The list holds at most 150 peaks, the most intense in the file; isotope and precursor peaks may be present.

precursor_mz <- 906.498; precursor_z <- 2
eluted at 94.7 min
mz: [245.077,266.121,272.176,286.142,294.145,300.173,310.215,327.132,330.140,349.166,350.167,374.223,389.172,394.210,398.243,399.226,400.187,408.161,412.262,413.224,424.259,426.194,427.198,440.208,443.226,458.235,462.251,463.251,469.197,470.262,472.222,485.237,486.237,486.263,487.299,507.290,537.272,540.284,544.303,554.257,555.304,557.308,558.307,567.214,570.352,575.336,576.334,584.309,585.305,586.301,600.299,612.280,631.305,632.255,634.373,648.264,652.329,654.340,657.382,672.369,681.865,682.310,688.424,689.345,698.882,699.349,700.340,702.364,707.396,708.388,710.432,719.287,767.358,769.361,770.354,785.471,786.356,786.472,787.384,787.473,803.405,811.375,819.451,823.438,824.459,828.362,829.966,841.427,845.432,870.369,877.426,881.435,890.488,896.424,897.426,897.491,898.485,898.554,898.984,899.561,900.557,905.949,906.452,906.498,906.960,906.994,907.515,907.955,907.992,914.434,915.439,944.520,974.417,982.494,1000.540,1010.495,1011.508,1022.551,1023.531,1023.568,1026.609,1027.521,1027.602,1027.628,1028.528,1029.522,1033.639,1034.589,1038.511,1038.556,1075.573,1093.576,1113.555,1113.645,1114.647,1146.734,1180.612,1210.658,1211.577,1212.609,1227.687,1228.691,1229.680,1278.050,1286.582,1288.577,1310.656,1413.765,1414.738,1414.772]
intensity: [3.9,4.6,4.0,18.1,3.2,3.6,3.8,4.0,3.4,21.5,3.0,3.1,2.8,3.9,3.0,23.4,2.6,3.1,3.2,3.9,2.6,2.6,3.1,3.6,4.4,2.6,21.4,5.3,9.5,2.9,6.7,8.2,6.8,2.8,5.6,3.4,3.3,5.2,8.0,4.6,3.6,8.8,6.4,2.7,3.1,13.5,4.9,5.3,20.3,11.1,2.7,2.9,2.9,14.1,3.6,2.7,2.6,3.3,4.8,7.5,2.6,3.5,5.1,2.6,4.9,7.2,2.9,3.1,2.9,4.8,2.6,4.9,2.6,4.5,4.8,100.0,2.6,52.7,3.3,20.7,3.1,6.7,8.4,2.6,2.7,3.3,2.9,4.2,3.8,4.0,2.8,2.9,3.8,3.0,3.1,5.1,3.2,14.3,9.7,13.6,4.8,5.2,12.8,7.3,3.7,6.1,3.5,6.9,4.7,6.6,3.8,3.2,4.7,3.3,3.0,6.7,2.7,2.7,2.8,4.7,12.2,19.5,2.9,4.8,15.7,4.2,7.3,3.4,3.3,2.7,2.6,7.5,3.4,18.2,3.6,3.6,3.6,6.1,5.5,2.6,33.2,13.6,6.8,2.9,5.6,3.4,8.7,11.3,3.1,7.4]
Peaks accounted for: {"349.17": "y2 +C[Propionamide]R", "462.25": "y3 +I", "575.34": "y4 +L", "688.42": "y5 +L", "785.47": "y6 +P", "898.55": "y7 +I", "1026.61": "y8 +Q", "1113.65": "y9 +S", "1227.69": "y10 +N", "1413.77": "y11 +W", "707.40": "y11(2+)", "286.14": "b3 +ADV", "399.23": "b4 +L", "585.31": "b5 +W", "699.35": "b6 +N", "914.43": "b8 +SQ", "1027.52": "b9 +I", "1210.66": "y10-NH3", "698.88": "y11-NH3(2+)", "682.31": "b6-NH3", "769.36": "b7-NH3", "896.42": "b8-H2O", "897.43": "b8-NH3", "1010.50": "b9-NH3", "557.31": "a5", "897.49": "precursor-H2O(2+)", "906.50": "precursor(2+)", "272.18": "internal-LW-CO", "300.17": "internal-LW", "330.14": "internal-NSQ", "443.23": "internal-NSQI", "350.17": "y2 iso1", "463.25": "y3 iso1", "558.31": "a5 iso1", "786.47": "y6 iso1", "787.47": "y6 iso2", "899.56": "y7 iso1", "900.56": "y7 iso2", "906.99": "precursor(2+) iso1", "915.44": "b8 iso1", "1028.53": "b9 iso1", "1029.52": "b9 iso2", "1114.65": "y9 iso1", "1228.69": "y10 iso1", "1414.77": "y11 iso1"}
Best candidate: ADVLWNSQIPLLIC[Propionamide]R (confidence 99%)
Modified residues: propionamide on C14 | Calculated monoisotopic mass: 1810.9764 Da | Matched intensity: 56% | Bond coverage: 11 of 14 | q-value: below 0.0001 | Source protein: NEDD8-activating enzyme E1 regulatory subunit (NAE1, Q13564) | Position in protein: 140-154 | Organism: Homo sapiens | Observed mass: 1810.981 Da | Cleavage: one end was not made by the enzyme | Residues the ladder does not order: A1-V3, C14-R15

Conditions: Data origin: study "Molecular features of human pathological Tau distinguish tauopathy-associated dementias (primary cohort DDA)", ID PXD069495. Origin (species): Homo sapiens. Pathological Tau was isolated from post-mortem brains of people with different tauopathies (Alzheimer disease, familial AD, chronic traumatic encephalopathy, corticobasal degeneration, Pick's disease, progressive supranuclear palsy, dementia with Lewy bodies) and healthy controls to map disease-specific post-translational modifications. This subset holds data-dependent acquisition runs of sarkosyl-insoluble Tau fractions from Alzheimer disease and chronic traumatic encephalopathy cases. Recorded for this sample: material: cerebral cortex; clinical group: chronic traumatic encephalopathy; extract: sarkosyl-insoluble fraction. enzyme=trypsin. Run on timsTOF Pro.